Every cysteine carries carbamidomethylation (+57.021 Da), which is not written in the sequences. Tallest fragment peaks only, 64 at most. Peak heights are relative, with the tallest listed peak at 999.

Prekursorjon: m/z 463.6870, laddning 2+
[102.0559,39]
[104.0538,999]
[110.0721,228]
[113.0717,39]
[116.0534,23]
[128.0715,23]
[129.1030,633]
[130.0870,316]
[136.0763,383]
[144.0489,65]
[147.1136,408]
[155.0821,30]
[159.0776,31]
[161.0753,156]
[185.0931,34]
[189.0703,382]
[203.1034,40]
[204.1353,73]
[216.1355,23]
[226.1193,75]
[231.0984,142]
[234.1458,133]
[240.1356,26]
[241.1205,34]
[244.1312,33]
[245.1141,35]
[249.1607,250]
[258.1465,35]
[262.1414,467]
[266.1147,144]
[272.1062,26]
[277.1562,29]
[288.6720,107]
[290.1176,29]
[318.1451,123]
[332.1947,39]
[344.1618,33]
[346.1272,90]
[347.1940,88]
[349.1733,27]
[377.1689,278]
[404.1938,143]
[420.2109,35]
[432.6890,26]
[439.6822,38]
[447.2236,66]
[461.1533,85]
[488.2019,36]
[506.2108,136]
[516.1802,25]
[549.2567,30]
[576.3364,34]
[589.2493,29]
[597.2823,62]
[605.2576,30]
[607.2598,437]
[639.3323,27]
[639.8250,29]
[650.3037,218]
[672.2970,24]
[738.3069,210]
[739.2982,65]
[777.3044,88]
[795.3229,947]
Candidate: MGMTEDDK (0.99)
Molecular formula: C35H59N9O16S2 | Calculated mass: 925.3521 Da | Precursor error: +7.9 ppm | Matched intensity: 66% | Measured neutral mass: 925.359 Da
Peak assignments:
[102.0559,39] imm(E)
[104.0538,999] imm(M)
[110.0721,228] unknown
[113.0717,39] unknown
[116.0534,23] unknown
[128.0715,23] unknown
[129.1030,633] y1-H2O
[130.0870,316] y1-NH3
[136.0763,383] unknown
[144.0489,65] unknown
[147.1136,408] y1
[155.0821,30] unknown
[159.0776,31] unknown
[161.0753,156] a2
[185.0931,34] unknown
[189.0703,382] b2
[203.1034,40] int(TE-CO)
[204.1353,73] unknown
[216.1355,23] unknown
[226.1193,75] unknown
[231.0984,142] int(TE)
[234.1458,133] unknown
[240.1356,26] unknown
[241.1205,34] unknown
[244.1312,33] y2-H2O
[245.1141,35] y2-NH3
[249.1607,250] unknown
[258.1465,35] unknown
[262.1414,467] y2
[266.1147,144] unknown
[272.1062,26] int(GMT-H2O)
[277.1562,29] unknown
[288.6720,107] unknown
[290.1176,29] int(GMT)
[318.1451,123] unknown
[332.1947,39] unknown
[344.1618,33] unknown
[346.1272,90] int(TED)
[347.1940,88] unknown
[349.1733,27] unknown
[377.1689,278] y3
[404.1938,143] unknown
[420.2109,35] unknown
[432.6890,26] unknown
[439.6822,38] unknown
[447.2236,66] unknown
[461.1533,85] int(TEDD)
[488.2019,36] y4-H2O
[506.2108,136] y4
[516.1802,25] unknown
[549.2567,30] unknown
[576.3364,34] unknown
[589.2493,29] y5-H2O
[597.2823,62] unknown
[605.2576,30] unknown
[607.2598,437] y5
[639.3323,27] unknown
[639.8250,29] unknown
[650.3037,218] unknown
[672.2970,24] unknown
[738.3069,210] y6
[739.2982,65] unknown
[777.3044,88] unknown
[795.3229,947] y7

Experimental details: Derived from Homo sapiens. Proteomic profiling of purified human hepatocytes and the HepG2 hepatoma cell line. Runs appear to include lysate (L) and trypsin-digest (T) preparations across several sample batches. The digesting enzyme was trypsin. MS2 fragmentation method: HCD.